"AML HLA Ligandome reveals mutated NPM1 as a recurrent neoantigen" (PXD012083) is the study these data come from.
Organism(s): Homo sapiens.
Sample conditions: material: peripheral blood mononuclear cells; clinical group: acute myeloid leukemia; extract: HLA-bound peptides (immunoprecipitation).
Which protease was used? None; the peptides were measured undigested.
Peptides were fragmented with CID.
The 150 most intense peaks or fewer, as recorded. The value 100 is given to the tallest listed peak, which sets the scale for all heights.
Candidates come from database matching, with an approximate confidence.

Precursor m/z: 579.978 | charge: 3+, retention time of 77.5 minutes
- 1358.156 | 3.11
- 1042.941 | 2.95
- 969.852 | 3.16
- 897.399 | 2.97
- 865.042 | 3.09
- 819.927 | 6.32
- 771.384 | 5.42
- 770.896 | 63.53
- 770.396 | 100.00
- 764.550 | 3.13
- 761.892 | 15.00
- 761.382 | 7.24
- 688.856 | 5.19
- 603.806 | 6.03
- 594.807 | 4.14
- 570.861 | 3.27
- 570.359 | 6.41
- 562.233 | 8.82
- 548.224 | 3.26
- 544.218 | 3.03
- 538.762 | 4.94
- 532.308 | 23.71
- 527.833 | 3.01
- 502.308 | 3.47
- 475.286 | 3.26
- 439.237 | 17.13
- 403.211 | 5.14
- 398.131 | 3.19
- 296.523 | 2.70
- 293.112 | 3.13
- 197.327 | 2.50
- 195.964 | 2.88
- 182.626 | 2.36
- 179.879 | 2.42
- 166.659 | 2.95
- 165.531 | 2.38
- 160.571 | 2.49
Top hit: VVYENMKQTLGVTQK
Probability: 90%
PTMs: none
Chemical formula: C76H128N20O24S
Calculated mass: 1736.9131 Da
Intensity explained: 66%
Bond coverage: 5 of 14
Precursor neutral mass: 1736.912 Da
Residues whose order the peaks leave open: E4-L10, V12-K15
Peak identities: 293.112 int YE, 475.286 y4, 532.308 y5, 538.762 b9-NH3²⁺, 594.807 b10-H2O²⁺, 603.806 b10²⁺, 688.856 y12²⁺, 761.382 y13-H2O²⁺, 770.396 y13²⁺, 770.896 y13²⁺ 13C, 819.927 y14²⁺